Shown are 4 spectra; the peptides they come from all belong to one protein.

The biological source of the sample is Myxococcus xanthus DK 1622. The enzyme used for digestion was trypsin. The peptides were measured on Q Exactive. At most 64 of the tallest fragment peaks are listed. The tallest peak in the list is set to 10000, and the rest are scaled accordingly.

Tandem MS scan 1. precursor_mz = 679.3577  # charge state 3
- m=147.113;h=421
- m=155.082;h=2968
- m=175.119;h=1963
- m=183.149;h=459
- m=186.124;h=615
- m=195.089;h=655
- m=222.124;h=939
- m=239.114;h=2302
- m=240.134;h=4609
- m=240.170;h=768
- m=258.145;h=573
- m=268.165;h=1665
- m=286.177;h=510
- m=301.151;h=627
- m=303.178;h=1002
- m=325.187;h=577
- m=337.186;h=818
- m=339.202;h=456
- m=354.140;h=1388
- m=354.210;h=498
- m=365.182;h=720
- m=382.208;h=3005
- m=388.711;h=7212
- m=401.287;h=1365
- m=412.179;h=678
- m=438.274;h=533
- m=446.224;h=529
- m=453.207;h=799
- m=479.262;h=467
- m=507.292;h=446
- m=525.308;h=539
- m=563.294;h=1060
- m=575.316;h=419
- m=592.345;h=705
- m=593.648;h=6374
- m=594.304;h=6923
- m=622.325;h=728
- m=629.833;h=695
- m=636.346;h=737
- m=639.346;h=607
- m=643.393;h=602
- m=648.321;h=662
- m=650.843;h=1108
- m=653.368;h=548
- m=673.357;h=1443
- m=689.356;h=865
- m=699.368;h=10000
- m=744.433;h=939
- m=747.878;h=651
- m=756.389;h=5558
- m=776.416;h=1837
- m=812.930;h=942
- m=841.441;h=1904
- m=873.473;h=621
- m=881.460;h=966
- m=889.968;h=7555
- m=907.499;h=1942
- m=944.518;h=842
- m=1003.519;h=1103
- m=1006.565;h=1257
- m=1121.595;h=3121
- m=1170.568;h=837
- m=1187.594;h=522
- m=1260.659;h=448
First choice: EKPGINPLPAGADGRPAGYR (99%)
Fragment annotation: 175.119 y1; 563.294 y5; 776.416 y7; 388.711 y7^2; 446.224 y8^2; 1187.594 y12; 594.304 y12^2; 650.843 y13^2; 699.368 y14^2; 756.389 y15^2; 812.930 y16^2; 841.441 y17^2; 889.968 y18^2; 593.648 y18^3; 636.346 y19^3; 258.145 b2; 525.308 b5; 639.346 b6; 1260.659 b13; 1170.568 y12-NH3; 747.878 y15-NH3^2; 881.460 y18-NH3^2; 240.134 b2-H2O; 337.186 b3-H2O; 507.292 b5-H2O; 622.325 b6-NH3; 673.357 precursor-H2O^3; 155.082 internal-PG; 268.165 internal-PGI; 325.187 internal-INP; 339.202 internal-LPAG; 382.208 internal-PGIN; 412.179 internal-PAGAD; 438.274 internal-INPL; 479.262 internal-PGINP; 592.345 internal-PGINPL
Probably co-isolated: THDVYTGVALAGR, charge 2, m/z 680.35; its peaks: 239.114 b2; 303.178 y3; 354.140 b3; 453.207 b4; 643.393 y7; 744.433 y8; 907.499 y9; 1006.565 y10; 1121.595 y11

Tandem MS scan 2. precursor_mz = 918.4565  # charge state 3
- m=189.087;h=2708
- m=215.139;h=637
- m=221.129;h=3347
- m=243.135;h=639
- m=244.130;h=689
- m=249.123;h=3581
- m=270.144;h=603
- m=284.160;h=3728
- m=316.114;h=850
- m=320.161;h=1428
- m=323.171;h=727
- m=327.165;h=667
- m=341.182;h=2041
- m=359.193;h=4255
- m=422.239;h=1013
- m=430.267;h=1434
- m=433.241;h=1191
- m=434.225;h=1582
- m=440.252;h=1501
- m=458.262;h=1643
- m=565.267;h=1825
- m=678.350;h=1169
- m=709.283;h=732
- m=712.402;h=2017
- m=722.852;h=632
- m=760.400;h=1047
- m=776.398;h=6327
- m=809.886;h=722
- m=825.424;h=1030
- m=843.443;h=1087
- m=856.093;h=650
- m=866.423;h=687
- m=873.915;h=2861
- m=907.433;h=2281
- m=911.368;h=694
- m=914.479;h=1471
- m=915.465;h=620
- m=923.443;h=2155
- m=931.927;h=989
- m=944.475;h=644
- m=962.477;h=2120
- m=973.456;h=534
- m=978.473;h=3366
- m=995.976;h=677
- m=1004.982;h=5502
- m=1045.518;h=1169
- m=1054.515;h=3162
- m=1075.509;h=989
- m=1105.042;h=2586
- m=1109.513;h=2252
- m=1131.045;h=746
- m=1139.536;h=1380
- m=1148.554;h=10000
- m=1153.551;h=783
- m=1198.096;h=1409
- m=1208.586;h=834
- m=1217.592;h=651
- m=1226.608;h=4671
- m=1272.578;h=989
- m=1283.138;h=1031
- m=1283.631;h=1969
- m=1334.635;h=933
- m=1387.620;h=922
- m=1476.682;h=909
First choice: STLGVSTVYVGGRPSGSADHFLMTADK (99%)
Fragment annotation: 434.225 y4; 565.267 y5; 678.350 y6; 825.424 y7; 962.477 y8; 1148.554 y10; 1476.682 y14; 873.915 y17^2; 923.443 y18^2; 1004.982 y19^2; 1054.515 y20^2; 1105.042 y21^2; 1198.096 y23^2; 1226.608 y24^2; 1283.138 y25^2; 189.087 b2; 359.193 b4; 458.262 b5; 244.130 y2-H2O; 944.475 y8-H2O; 995.976 y19-H2O^2; 1045.518 y20-H2O^2; 1217.592 y24-H2O^2; 284.160 b3-H2O; 341.182 b4-H2O; 440.252 b5-H2O; 430.267 a5; 215.139 internal-TL; 1283.631 y25^2 isotope
Probably co-isolated: TFAEDYMAMPVM(ox)TGQK, charge 2, m/z 918.40; its peaks: 249.123 b2; 320.161 b3; 433.241 y4; 776.398 y7; 907.433 y8; 978.473 y9; 1109.513 y10; 1272.578 y11

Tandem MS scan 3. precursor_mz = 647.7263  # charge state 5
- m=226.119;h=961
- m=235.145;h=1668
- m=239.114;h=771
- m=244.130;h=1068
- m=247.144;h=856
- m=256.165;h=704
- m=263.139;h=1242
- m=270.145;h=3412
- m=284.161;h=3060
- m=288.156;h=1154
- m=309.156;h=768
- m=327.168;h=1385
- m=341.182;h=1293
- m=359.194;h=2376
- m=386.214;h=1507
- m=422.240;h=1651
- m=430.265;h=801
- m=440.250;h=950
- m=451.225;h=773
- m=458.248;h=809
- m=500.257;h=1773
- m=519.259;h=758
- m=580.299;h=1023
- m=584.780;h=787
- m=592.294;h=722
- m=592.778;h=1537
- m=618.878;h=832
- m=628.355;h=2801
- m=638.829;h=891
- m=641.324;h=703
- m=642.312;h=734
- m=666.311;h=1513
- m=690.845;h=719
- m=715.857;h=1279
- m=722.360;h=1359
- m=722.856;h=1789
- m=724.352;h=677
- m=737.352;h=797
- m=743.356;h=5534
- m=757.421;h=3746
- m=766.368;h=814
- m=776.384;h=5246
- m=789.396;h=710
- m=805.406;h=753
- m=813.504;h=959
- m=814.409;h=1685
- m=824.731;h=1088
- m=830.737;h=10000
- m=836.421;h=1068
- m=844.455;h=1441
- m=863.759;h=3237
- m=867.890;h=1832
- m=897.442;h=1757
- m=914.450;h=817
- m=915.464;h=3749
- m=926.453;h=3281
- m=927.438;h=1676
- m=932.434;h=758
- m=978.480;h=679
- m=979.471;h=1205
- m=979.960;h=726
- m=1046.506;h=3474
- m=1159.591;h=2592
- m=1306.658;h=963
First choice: STLGVSTVYVGGRPSGSADHFLMTADKNPNR (99%)
Fragment annotation: 386.214 y3; 500.257 y4; 628.355 y5; 814.409 y7; 915.464 y8; 1046.506 y9; 1159.591 y10; 580.299 y10^2; 1306.658 y11; 722.360 y12^2; 979.471 y18^2; 724.352 y20^3; 743.356 y21^3; 776.384 y22^3; 830.737 y23^3; 863.759 y24^3; 897.442 y25^3; 926.453 y26^3; 978.480 y28^3; 359.194 b4; 284.161 b3-H2O; 341.182 b4-H2O; 440.250 b5-H2O; 235.145 internal-VY-CO; 244.130 internal-DK; 263.139 internal-VY; 270.145 internal-VST-H2O; 288.156 internal-VST; 722.856 y12^2 isotope

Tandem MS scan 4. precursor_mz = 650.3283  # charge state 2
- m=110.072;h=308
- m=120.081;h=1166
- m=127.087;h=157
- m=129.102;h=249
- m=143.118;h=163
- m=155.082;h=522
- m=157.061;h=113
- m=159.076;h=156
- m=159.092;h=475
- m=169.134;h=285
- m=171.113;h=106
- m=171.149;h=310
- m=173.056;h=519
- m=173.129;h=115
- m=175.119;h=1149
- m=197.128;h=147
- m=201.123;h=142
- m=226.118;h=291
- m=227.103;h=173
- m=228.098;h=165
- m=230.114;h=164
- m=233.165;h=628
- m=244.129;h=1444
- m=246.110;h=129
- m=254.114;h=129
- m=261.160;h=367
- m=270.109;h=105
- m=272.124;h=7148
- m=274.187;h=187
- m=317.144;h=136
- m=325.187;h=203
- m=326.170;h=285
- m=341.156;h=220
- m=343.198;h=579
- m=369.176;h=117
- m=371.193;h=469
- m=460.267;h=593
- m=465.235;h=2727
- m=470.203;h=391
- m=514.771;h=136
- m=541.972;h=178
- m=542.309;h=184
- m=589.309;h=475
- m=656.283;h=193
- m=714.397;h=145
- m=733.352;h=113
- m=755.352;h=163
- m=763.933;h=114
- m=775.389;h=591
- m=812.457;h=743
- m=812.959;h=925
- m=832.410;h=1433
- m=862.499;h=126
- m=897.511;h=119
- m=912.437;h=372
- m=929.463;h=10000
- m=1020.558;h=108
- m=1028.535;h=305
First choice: GDVVPGWEWVR (99%)
Fragment annotation: 175.119 y1; 274.187 y2; 460.267 y3; 589.309 y4; 775.389 y5; 832.410 y6; 929.463 y7; 465.235 y7^2; 1028.535 y8; 514.771 y8^2; 173.056 b2; 272.124 b3; 371.193 b4; 912.437 y7-NH3; 254.114 b3-H2O; 244.129 a3; 343.198 a4; 127.087 internal-PG-CO; 155.082 internal-PG; 169.134 internal-VP-CO; 197.128 internal-VP; 470.203 internal-PGWE; 656.283 internal-PGWEW; 755.352 internal-PGWEWV; 159.092 imm(W)

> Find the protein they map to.
NADH dehydrogenase I, G subunit (MXAN_2728, Q1D8S8).

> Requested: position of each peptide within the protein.
STLGVSTVYVGGRPSGSADHFLMTADK (325-351), STLGVSTVYVGGRPSGSADHFLMTADKNPNR (325-355), GDVVPGWEWVR (459-469), EKPGINPLPAGADGRPAGYR (512-531).

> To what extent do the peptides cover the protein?
They account for 62 of the protein's 541 residues (11%).